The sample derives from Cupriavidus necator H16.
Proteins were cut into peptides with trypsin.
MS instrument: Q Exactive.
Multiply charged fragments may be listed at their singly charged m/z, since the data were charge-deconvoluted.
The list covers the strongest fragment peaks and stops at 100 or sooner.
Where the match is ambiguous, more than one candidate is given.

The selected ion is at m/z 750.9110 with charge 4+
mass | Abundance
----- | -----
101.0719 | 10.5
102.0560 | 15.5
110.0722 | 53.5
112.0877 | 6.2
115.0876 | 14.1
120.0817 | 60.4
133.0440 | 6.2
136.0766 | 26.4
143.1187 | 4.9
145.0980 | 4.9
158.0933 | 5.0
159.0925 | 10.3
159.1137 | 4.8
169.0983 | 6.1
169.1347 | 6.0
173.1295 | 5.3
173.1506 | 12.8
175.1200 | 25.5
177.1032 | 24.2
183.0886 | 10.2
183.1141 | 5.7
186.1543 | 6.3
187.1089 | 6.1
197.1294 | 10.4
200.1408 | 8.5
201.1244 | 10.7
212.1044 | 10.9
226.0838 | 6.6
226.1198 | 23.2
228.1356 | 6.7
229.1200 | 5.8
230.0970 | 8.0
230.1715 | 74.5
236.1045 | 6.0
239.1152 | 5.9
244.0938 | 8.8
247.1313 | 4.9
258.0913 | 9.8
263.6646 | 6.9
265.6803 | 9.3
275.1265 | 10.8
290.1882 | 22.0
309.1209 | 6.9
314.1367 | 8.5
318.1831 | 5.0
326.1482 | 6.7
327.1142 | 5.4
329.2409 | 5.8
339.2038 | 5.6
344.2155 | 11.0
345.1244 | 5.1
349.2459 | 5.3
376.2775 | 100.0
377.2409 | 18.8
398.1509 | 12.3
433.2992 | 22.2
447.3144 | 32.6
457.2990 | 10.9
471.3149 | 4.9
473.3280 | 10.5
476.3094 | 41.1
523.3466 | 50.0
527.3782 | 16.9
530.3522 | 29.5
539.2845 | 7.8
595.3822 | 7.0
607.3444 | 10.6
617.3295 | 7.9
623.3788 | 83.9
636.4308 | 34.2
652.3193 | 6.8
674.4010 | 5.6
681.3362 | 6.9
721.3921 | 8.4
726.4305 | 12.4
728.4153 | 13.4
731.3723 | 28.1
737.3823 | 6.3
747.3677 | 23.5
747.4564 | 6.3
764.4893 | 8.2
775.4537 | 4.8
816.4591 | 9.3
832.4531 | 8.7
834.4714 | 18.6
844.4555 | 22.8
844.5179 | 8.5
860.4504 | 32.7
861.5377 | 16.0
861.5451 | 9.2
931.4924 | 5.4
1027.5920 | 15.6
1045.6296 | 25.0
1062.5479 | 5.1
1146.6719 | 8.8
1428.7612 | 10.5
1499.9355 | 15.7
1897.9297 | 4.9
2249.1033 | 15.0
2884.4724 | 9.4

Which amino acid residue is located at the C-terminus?
Lysine (K)

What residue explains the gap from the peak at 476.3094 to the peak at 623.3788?
For a gap of 147.0694, the match is phenylalanine (F), with residue mass 147.0684.

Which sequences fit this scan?
[TMT6plex]-FVFPNNENIYLHHTPSPQLFK[TMT6plex] (prob. 99%)

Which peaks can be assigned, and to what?
101.0719 is immonium Q; 102.0560 is immonium E; 110.0722 is immonium H; 120.0817 is immonium F; 136.0766 is immonium Y; 230.1715 is intact tag; 326.1482 is internal PNN; 339.2038 is internal PQL; 349.2459 is a1; 376.2775 is y1; 377.2409 is b1; 476.3094 is b2; 523.3466 is y2; 595.3822 is a3; 623.3788 is b3; 636.4308 is y3; 747.4564 is y4-17; 764.4893 is y4; 816.4591 is b5-18; 834.4714 is b5; 844.5179 is y5-17; 861.5377 is y5; 931.4924 is b6-17; 1045.6296 is y7; 1146.6719 is y8

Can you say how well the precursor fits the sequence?
Theoretical m/z = 750.9089, thus error = +2.8 ppm.

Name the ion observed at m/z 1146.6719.
Ion y8 is the peak at m/z 1146.6719: the last 8 residues (TPSPQLFK), charge 1+.